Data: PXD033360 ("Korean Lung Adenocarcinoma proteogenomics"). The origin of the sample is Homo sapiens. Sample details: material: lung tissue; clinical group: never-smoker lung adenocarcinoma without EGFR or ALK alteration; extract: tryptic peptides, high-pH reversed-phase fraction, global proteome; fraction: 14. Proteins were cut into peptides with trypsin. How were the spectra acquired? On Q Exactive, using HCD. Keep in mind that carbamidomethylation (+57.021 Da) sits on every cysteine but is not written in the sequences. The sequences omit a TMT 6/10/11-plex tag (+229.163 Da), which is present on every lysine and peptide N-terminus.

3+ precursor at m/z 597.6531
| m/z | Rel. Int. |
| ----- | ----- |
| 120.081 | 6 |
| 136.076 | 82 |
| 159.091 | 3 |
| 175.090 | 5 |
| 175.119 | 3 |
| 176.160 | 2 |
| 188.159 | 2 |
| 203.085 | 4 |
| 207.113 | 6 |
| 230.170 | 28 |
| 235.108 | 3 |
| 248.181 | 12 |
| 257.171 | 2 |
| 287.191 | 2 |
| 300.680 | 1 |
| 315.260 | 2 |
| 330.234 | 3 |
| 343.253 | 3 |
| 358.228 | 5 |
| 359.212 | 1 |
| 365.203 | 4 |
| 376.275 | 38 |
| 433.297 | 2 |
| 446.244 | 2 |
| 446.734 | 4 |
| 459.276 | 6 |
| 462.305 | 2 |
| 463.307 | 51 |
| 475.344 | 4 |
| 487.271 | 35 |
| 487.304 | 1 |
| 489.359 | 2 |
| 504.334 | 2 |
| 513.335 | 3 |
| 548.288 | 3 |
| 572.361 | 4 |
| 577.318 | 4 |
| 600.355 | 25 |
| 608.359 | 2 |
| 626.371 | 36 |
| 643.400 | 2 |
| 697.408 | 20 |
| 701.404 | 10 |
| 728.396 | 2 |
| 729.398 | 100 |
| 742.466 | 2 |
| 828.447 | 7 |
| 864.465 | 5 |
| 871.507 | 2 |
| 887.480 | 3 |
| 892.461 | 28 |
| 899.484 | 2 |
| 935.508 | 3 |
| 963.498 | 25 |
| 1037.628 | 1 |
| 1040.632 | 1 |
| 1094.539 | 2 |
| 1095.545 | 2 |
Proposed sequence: GAEIEYAMAYSK [0.99]
Molecular formula: C75[13C]8H129N15[15N]2O24S
Monoisotopic mass: 1789.9326 Da
Mass error: +2.7 ppm
Share of listed intensity explained: 87%
Backbone bonds with an ion: 11 of 11
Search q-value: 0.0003
Protein's organism: Homo sapiens
Measured neutral mass: 1789.937 Da
Ion assignments: y(1) 376.275; y(2) 463.307; y(3) 626.371; y(4) 697.408; y(5) 828.447; y(6) 899.484; b(1) 287.191; b(2) 358.228; b(3) 487.271; b(4) 600.355; b(5) 729.398; b(6) 892.461; b(7) 963.498; b(8) 1094.539; y(3)-H2O 608.359; a(2) 330.234; a(3) 459.276; a(4) 572.361; a(5) 701.404; a(6) 864.465; a(7) 935.508; internal AM-CO 175.090; internal AM 203.085; internal YA-CO 207.113; internal YA 235.108; imm Y 136.076; tag ion 230.170; b(8) isotope 1095.545